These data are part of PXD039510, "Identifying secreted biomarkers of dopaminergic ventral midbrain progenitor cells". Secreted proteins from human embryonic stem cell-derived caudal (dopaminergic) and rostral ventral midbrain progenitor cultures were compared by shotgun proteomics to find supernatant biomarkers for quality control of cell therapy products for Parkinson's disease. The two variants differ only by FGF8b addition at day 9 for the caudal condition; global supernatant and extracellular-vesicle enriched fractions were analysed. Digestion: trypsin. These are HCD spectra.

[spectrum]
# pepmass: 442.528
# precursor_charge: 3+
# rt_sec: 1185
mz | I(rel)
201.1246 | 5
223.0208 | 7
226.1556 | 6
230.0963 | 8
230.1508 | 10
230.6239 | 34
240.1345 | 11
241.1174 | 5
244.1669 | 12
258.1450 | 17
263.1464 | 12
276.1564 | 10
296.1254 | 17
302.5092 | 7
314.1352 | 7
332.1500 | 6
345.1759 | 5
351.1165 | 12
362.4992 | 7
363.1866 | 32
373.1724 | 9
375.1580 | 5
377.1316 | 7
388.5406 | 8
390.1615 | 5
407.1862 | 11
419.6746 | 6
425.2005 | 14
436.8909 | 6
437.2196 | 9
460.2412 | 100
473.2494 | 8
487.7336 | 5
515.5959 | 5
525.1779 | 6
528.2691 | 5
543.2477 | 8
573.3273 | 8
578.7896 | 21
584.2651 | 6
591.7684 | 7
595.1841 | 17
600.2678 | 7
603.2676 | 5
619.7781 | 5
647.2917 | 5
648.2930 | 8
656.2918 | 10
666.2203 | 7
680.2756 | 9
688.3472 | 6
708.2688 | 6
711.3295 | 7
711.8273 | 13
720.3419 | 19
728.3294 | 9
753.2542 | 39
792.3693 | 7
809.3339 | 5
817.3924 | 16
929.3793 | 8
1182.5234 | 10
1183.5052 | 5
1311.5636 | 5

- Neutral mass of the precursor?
  1324.562 Da, found by subtracting 1.00728 from the m/z and multiplying the difference by 3.

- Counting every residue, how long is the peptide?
  11 residues in total.

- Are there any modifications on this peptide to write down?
  Yes, the following: cysteinylation on C3.

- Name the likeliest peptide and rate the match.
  {"SAC[+119.0041]KEDIPSEK": "90%"}

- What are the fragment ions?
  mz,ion
230.62,y4++
258.15,y2-H2O+
276.16,y2+
296.13,int. PSE-H2O
314.14,int. PSE
345.18,y3-H2O+
351.12,int. C[+119.0041]K
363.19,y3+
373.17,int. KED
377.13,b6++
460.24,y4+
473.25,y8++
573.33,y5+
584.27,y9++
595.18,int. C[+119.0041]KED
619.78,y10++
688.35,y6+
753.25,b6+
817.39,y7+

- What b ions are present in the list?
  b6.

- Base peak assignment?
  m/z 460.2412 is identified as y4+, representing the last 4 residues (PSEK), charge 1+.

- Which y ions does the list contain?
  y2, y3, y4, y5, y6, y7, y8, y9 and y10.